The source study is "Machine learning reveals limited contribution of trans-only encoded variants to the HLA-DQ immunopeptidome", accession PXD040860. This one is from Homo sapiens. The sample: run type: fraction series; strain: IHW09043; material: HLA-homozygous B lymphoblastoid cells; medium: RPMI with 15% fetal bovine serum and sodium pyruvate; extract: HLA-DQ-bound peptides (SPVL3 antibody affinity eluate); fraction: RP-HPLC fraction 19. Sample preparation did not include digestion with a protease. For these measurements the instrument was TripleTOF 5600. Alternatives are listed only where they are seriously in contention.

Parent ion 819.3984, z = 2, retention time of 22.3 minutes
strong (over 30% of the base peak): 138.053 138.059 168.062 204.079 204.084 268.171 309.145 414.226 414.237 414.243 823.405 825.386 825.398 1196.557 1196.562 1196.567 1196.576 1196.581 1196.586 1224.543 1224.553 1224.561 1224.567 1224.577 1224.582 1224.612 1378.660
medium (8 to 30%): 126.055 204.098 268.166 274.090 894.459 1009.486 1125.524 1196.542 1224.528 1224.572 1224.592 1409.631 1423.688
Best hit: [+42.0106]-MEPRPTAPSSGAPGLAG
P(correct): 90%
PTMs: acetylation on the N-terminus
Formula: C69H112N20O24S
Precursor mass error: -3.5 ppm
Backbone bonds with an ion: 4 of 16
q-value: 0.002
Source protein: Solute carrier family 12 member 2 (SLC12A2, P55011)
Species: Homo sapiens
Observed mass: 1636.782 Da
Order not fixed by the main ion series: M1-A7, P8-S9, S10-A12, P13-G14, L15-G17
Assigned peaks:
414.237 → y5
825.398 → b7
1009.486 → b9
1196.581 → a12
1224.567 → b12
1378.660 → b14